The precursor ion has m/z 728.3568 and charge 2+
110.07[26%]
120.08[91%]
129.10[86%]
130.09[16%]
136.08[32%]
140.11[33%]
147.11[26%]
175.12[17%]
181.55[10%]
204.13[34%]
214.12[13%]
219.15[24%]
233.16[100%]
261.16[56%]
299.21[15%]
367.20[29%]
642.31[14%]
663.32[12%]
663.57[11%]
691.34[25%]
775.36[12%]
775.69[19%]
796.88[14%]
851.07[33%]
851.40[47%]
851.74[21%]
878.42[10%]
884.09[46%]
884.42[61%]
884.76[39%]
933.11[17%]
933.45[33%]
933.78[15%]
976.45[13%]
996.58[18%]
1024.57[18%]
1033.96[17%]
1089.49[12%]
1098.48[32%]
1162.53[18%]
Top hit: HLRDYFEQYGK
Confidence in the match: uncertain
Precursor neutral mass: 1454.699 Da
Ion assignments: 120.08 [immonium F]; 129.10 [y1-H2O]; 204.13 [y2]; 136.08 [immonium Y]; 367.20 [y3]; 147.11 [y1]; 110.07 [immonium H]; 130.09 [y1-NH3]

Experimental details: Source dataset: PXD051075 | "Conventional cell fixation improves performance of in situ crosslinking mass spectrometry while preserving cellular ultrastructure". The study covers Escherichia coli and Homo sapiens. Peptides were produced with trypsin as the protease. Spectra were acquired by HCD fragmentation; the instrument was Orbitrap Eclipse.